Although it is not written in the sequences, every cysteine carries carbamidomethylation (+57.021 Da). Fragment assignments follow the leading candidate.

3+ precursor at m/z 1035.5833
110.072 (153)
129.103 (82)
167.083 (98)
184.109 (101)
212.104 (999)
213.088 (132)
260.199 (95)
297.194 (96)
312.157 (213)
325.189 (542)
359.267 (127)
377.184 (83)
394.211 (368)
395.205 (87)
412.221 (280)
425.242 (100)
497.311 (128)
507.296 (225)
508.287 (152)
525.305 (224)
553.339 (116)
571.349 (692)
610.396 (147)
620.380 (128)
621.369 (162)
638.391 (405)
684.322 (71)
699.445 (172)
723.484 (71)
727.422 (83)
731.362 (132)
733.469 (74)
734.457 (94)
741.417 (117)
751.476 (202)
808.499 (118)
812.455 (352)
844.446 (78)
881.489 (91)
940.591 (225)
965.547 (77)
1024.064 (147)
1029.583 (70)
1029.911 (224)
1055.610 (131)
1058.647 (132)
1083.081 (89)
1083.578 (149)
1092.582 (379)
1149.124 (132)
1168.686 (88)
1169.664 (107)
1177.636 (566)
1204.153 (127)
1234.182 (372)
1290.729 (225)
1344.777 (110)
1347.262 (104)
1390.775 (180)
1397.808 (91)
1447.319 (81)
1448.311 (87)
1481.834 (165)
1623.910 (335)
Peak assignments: b2 at 212.10, y5 at 571.35, y21²⁺ at 1177.64, b3 at 325.19, b6 at 638.39, y19²⁺ at 1092.58, y22²⁺ at 1234.18, b4-H2O at 394.21, y14²⁺ at 812.46, y14 at 1623.91, b4 at 412.22, b5-H2O at 507.30, y8 at 940.59, y23²⁺ at 1290.73, parent-NH3³⁺ at 1029.91, b5 at 525.31, internal PDV at 312.16, b7 at 751.48, y25²⁺ at 1390.78, y6 at 699.45, b14 at 1481.83, b6-NH3 at 621.37, imm(H) at 110.07, b5-NH3 at 508.29, y19-H2O²⁺ at 1083.58, y18²⁺ at 1024.06, a6 at 610.40, b10 at 1058.65, y20²⁺ at 1149.12, internal PD at 213.09, y9 at 1055.61, a5 at 497.31, b6-H2O at 620.38, y3 at 359.27, b8 at 808.50, b14²⁺ at 741.42, y5-H2O at 553.34, b13 at 1344.78, y24²⁺ at 1347.26, a2 at 184.11, internal PDVI at 425.24, a3 at 297.19, y2 at 260.20, b7-NH3 at 734.46, y12 at 1397.81, b20²⁺ at 1083.08, internal GIHS at 395.21, y1-H2O at 129.10, y26²⁺ at 1447.32, b7-H2O at 733.47, internal PETQLD at 684.32, a7 at 723.48, parent-H2O³⁺ at 1029.58
Call: PNLSLLLGIHSAQHPETQLDLQKPDVIK
Est. probability: 99%
Modifications: none
Precursor mass error: +8.1 ppm
Matched intensity: 91%
Bond coverage: 18 of 27
Taxon: Homo sapiens
Precursor neutral mass: 3103.728 Da

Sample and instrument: The biological material was derived from Homo sapiens. Fragmentation mode: HCD.